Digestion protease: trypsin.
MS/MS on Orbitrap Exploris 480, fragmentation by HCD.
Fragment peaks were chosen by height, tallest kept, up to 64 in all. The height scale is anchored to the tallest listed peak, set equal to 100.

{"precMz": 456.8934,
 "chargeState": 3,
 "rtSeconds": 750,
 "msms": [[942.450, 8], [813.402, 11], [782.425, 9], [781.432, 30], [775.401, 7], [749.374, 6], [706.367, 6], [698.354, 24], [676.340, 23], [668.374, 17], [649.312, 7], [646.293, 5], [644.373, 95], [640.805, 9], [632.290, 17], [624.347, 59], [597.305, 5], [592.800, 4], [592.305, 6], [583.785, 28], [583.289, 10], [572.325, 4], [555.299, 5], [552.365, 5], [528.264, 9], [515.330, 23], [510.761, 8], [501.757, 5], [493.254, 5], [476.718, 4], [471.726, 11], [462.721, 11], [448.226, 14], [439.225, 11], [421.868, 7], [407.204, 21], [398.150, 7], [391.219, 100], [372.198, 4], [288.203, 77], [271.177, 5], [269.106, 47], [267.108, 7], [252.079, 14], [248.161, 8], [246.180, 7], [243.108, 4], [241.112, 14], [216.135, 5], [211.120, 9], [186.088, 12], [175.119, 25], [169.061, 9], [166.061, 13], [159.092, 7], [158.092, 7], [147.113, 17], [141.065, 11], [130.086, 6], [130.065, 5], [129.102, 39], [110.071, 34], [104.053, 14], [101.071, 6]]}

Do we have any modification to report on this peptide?
No, none.

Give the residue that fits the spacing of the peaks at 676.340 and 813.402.
Observed difference: 137.062. Matching residue: histidine (H). Residue mass: 137.059.

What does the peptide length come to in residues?
Residues: 12.

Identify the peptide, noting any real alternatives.
ANQLEHGGQWTK
Confidence: secure, 99%

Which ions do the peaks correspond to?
{"101.071": "imm(Q)", "110.071": "imm(H)", "129.102": "y1-H2O", "130.086": "y1-NH3", "147.113": "y1", "158.092": "a2", "159.092": "imm(W)", "169.061": "b2-NH3", "186.088": "b2", "243.108": "GGQ internal", "248.161": "y2", "407.204": "y7++", "462.721": "y8-H2O++", "471.726": "y8++", "528.264": "y9++", "583.289": "y10-H2O++", "583.785": "y10-NH3++", "592.305": "y10++", "640.805": "y11-NH3++", "649.312": "y11++", "676.340": "y6", "813.402": "y7", "942.450": "y8"}

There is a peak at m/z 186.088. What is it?
m/z 186.088 = b2; the first 2 residues (AN), charge 1+.

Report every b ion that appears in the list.
b2.

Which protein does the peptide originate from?
5-oxopent-3-ene-1,2,5-tricarboxylate decarboxylase (Amuc_0064, B2ULC0), residues 169 to 180.